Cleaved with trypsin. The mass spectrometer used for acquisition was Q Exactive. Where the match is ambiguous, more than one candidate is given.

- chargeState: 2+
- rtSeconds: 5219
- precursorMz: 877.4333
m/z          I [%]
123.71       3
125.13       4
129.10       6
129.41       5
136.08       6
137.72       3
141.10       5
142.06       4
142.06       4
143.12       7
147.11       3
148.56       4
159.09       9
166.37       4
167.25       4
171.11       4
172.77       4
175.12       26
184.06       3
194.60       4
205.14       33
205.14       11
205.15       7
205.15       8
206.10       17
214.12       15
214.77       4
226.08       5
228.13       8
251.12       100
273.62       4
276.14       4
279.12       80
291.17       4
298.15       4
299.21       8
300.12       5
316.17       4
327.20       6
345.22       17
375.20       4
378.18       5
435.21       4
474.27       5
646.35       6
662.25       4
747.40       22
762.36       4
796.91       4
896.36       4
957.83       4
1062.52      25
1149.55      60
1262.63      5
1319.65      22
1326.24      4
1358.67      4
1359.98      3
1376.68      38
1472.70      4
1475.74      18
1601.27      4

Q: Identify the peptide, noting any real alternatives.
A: MFVGGLSWETTAEGLR (99%)

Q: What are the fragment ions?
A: y1 +R at 175.12 | y3 +GL at 345.22 | y4 +E at 474.27 | y6 +TA at 646.35 | y7 +T at 747.40 | y9 +WE at 1062.52 | y10 +S at 1149.55 | y11 +L at 1262.63 | y12 +G at 1319.65 | y13 +G at 1376.68 | y14 +V at 1475.74 | b2 +MF at 279.12 | b3 +V at 378.18 | b4 +G at 435.21 | y13-H2O at 1358.67 | a2 at 251.12 | internal GL-CO at 143.12 | internal GL at 171.11 | internal VGG at 214.12 | internal GGL at 228.13 | internal VGGL at 327.20 | Imm-W at 159.09

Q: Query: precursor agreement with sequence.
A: Theoretical m/z = 877.4325, thus error = +0.9 ppm.

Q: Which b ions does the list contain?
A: b2, b3 and b4.

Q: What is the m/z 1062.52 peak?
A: m/z 1062.52 corresponds to y9, i.e. the last 9 residues (WETTAEGLR), charge 1+.

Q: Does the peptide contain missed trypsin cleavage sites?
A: No.